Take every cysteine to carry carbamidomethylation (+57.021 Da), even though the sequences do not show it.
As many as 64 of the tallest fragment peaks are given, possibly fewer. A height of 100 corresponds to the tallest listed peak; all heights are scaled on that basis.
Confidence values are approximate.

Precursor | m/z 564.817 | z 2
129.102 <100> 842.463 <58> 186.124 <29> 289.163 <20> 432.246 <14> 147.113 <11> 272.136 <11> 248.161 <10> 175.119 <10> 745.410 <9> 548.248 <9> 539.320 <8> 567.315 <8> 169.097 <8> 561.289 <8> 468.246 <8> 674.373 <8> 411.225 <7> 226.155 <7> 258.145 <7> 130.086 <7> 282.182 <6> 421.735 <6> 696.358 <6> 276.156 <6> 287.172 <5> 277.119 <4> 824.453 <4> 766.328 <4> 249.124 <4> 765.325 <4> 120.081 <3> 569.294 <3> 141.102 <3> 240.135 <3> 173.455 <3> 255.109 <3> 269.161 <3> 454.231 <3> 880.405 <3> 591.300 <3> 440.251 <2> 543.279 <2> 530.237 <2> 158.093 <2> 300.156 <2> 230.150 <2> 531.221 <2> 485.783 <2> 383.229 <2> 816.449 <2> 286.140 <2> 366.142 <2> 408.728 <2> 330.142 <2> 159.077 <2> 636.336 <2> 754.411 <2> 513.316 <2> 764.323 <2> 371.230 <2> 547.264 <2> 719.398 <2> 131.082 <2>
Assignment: TGKPALEGVEK - near certain, 99%
Modified residues: none; Chemical formula: C49H85N13O17; Monoisotopic mass: 1127.6186 Da; Bonds covered: 9 of 10; Measured neutral mass: 1127.619 Da; Residues whose order the peaks leave open: T1-G2
Peak assignments: 147.113 y1 | 276.156 y2 | 432.246 y4 | 561.289 y5 | 674.373 y6 | 745.410 y7 | 842.463 y8 | 421.735 y8++ | 485.783 y9++ | 159.077 b2 | 287.172 b3 | 754.411 b8 | 129.102 y1-H2O | 130.086 y1-NH3 | 258.145 y2-H2O | 543.279 y5-H2O | 824.453 y8-H2O | 269.161 b3-H2O | 131.082 a2 | 282.182 int(PAL) | 286.140 int(EGV) | 300.156 int(LEG) | 411.225 int(PALE) | 468.246 int(PALEG) | 567.315 int(PALEGV)

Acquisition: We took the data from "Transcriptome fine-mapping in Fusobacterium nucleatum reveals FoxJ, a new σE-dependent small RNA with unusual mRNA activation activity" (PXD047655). Species sampled: Fusobacterium nucleatum subsp. nucleatum ATCC 23726. The sample: strain: ATCC 23726; material: cells; genome: NZ_CP028109.1. The peptides come from proteins digested with trypsin. The peptide ions were fragmented by HCD; the mass spectrometer was Orbitrap Fusion.